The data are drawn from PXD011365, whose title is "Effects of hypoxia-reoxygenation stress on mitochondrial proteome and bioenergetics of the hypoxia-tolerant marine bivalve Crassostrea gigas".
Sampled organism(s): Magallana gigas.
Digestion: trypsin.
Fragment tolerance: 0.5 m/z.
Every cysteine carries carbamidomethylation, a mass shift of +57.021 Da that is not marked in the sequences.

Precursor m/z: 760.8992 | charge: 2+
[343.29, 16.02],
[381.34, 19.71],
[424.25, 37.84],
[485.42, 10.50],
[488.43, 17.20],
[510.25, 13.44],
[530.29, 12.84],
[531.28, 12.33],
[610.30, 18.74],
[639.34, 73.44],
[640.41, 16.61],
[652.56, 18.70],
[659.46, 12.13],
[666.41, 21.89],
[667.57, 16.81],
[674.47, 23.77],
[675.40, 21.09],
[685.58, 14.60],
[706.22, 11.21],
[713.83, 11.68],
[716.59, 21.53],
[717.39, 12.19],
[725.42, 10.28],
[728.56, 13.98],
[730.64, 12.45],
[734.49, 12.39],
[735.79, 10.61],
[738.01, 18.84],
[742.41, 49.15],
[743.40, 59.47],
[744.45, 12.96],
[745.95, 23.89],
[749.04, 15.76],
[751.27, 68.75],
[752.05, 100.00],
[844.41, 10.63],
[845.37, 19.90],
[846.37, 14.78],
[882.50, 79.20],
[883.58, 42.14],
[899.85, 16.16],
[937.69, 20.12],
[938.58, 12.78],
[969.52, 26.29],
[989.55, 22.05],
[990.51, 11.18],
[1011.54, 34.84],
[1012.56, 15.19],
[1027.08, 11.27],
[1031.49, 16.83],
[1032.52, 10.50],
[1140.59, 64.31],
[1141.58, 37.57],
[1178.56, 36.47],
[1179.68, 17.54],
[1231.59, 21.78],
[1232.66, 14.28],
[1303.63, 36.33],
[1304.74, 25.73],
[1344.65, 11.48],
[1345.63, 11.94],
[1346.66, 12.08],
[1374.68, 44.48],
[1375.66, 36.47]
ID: SVRPLLTDEEYAK (very strong)
Mods: none | Calculated monoisotopic mass: 1519.7882 Da | Mass error: -2.9 ppm | Matched intensity: 47% | Cleavages seen: 7 of 12 | Measured neutral mass: 1519.784 Da
Fragment assignments:
  343.29 b3
  381.34 y3
  510.25 y4
  639.34 y5
  640.41 y5 iso1
  666.41 b6
  752.05 p-H2O++
  882.50 b8
  883.58 b8 iso1
  1011.54 b9
  1012.56 b9 iso1
  1140.59 b10
  1141.58 b10 iso1
  1178.56 y10
  1179.68 y10 iso1
  1303.63 b11
  1304.74 b11 iso1
  1346.66 a12
  1374.68 b12
  1375.66 b12 iso1